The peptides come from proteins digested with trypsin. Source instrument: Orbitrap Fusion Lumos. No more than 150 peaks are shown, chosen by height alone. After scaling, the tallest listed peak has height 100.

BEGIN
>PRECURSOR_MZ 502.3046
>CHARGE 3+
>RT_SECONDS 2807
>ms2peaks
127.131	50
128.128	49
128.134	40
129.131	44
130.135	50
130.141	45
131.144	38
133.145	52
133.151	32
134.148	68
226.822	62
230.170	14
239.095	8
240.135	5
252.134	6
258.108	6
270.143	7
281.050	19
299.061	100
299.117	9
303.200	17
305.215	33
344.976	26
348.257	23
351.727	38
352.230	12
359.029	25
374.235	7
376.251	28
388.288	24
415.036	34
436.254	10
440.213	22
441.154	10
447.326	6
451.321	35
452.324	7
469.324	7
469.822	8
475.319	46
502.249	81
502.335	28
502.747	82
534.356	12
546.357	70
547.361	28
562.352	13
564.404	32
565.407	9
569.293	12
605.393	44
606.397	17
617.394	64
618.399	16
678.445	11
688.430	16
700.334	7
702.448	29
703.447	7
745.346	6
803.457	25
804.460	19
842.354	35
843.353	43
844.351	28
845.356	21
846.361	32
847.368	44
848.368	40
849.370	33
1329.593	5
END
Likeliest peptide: [TMTpro]-AVAAADPAT[Dehydrated]K[TMTpro] - strong
PTMs: a TMTpro tag on the N-terminus, dehydration on T9 and a TMTpro tag on K10 | Formula: C55[13C]14H115N13[15N]4O19 | Calculated mass: 1503.8906 Da | Precursor error: +0.9 ppm | Matched intensity: 53% | Bond coverage: 9 of 9 | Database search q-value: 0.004 | Neutral mass: 1503.892 Da | Stretches of unproven order: none
Fragment assignments:
546.357	b3
134.148	reporter ion
617.394	b4
133.145	reporter ion
130.135	reporter ion
127.131	reporter ion
128.128	reporter ion
475.319	b2
130.141	reporter ion
129.131	reporter ion
605.393	y3
128.134	reporter ion
351.727	y4^2
131.144	reporter ion
451.321	y1
305.215	whole tag
133.151	reporter ion
702.448	y4
547.361	b3 iso1
376.251	b1
803.457	b6
348.257	a1
804.460	b6 iso1
303.200	y3^2
606.397	y3 iso1
688.430	b5
618.399	b4 iso1
534.356	y2
352.230	y4^2 iso1
452.324	y1 iso1
703.447	y4 iso1
252.134	PAT[Dehydrated] internal
447.326	a2
258.108	AAD internal